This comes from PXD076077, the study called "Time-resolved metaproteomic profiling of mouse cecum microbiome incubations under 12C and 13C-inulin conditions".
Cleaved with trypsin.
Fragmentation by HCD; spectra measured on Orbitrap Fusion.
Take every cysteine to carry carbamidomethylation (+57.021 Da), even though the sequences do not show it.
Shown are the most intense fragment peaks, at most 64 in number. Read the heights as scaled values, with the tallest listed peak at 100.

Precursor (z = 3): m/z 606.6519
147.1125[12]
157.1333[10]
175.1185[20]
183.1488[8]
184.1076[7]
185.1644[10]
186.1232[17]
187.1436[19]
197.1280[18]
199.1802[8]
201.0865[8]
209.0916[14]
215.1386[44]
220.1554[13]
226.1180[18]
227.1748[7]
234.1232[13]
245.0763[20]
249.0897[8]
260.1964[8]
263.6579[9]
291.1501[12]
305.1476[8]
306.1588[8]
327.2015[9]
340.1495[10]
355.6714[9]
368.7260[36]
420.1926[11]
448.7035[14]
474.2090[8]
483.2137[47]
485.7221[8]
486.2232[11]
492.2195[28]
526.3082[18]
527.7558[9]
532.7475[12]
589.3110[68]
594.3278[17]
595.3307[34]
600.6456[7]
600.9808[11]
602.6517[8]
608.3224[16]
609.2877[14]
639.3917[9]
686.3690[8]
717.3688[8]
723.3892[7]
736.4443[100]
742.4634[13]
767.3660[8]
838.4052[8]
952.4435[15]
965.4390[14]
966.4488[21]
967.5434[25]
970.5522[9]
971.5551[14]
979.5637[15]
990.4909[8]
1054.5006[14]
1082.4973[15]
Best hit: REWHTEGSVPLHTLR (99%)
Mods: none | Molecular formula: C80H124N26O23 | Calculated mass: 1816.9333 Da
Assignments:
| m/z | ion |
|---|---|
| 175.12 | y1+ |
| 186.12 | y3-H2O++ |
| 187.14 | internal TL-CO |
| 197.13 | internal VP |
| 215.14 | internal TL |
| 263.66 | y4++ |
| 305.15 | b4++ |
| 355.67 | b5++ |
| 368.73 | y6++ |
| 420.19 | b6++ |
| 448.70 | b7++ |
| 483.21 | b8-H2O++ |
| 492.22 | b8++ |
| 526.31 | y4+ |
| 532.75 | b9-H2O++ |
| 600.65 | parent-H2O+++ |
| 600.98 | parent-NH3+++ |
| 609.29 | b4+ |
| 639.39 | y5+ |
| 736.44 | y6+ |
| 979.56 | y9+ |
| 1054.50 | a9+ |
| 1082.50 | b9+ |